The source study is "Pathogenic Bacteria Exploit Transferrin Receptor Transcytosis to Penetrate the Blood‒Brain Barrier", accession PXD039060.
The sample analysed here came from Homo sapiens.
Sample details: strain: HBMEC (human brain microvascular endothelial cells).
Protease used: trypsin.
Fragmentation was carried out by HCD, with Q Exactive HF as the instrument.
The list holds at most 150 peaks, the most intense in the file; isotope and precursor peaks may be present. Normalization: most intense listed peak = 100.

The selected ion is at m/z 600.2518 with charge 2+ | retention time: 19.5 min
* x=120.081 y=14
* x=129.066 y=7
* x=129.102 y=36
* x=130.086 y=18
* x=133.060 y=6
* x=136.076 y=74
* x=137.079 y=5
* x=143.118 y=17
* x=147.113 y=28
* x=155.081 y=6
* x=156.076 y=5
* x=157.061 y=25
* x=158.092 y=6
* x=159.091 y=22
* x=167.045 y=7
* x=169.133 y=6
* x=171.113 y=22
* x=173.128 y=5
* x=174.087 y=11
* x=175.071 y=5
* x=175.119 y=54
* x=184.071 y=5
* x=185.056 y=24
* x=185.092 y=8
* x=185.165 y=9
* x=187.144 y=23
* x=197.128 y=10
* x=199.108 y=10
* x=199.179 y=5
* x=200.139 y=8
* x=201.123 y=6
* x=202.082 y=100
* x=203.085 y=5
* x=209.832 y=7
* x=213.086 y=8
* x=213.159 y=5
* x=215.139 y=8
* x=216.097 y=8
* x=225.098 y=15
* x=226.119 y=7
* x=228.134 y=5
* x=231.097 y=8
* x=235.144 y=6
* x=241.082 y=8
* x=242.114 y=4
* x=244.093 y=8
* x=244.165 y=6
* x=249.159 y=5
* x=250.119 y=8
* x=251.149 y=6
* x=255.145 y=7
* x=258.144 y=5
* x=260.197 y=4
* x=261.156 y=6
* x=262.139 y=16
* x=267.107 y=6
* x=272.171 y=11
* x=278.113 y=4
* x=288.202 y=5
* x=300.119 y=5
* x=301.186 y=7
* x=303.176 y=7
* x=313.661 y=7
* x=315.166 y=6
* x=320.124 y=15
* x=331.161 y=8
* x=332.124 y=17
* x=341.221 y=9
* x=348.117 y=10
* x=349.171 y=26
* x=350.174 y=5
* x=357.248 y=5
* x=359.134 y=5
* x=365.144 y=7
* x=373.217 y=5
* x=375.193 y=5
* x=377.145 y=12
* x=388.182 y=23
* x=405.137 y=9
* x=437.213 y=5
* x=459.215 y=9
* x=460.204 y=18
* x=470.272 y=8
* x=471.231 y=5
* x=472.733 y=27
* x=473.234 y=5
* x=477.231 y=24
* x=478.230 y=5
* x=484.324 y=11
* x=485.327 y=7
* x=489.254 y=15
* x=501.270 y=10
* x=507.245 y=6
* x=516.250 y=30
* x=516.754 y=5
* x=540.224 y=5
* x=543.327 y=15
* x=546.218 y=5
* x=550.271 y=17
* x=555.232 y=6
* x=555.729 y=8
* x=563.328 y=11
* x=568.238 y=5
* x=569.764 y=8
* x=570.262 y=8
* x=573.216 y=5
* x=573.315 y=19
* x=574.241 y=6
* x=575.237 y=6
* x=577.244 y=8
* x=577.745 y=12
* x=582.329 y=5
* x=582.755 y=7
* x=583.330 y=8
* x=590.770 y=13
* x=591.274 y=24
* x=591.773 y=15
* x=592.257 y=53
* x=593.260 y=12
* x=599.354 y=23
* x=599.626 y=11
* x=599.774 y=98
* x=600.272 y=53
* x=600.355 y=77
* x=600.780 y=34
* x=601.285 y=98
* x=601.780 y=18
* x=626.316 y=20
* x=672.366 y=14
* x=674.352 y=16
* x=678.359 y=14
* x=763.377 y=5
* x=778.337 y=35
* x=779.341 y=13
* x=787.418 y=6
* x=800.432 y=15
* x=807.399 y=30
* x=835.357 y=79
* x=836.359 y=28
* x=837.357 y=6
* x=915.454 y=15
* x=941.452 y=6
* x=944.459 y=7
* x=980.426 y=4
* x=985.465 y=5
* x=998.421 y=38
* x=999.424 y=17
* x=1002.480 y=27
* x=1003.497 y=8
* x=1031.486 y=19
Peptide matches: {"SNYGWDQSDK": 0.99}
Mods: none | Calculated monoisotopic mass: 1198.4891 Da | Matched intensity: 33% | Cleavages seen: 8 of 9 | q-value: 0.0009 | Protein match: Calcyclin-binding protein (CACYBP, Q9HB71) | Observed mass: 1198.489 Da | Peptide ends: one end was not made by the enzyme | Order not fixed by the main ion series: S1-N2
Ion assignments:
m/z 147.11: y1
m/z 262.14: y2
m/z 349.17: y3
m/z 477.23: y4
m/z 592.26: y5
m/z 778.34: y6
m/z 835.36: y7
m/z 998.42: y8
m/z 202.08: b2
m/z 365.14: b3
m/z 129.10: y1-H2O
m/z 130.09: y1-NH3
m/z 331.16: y3-H2O
m/z 459.22: y4-H2O
m/z 460.20: y4-NH3
m/z 574.24: y5-H2O
m/z 184.07: b2-H2O
m/z 185.06: b2-NH3
m/z 348.12: b3-NH3
m/z 405.14: b4-NH3
m/z 174.09: a2
m/z 359.13: int. GWD
m/z 136.08: immonium Y
m/z 159.09: immonium W
m/z 137.08: immonium Y 13C
m/z 203.09: b2 13C
m/z 350.17: y3 13C
m/z 478.23: y4 13C
m/z 593.26: y5 13C
m/z 779.34: y6 13C
m/z 836.36: y7 13C
m/z 837.36: y7 13C2
m/z 999.42: y8 13C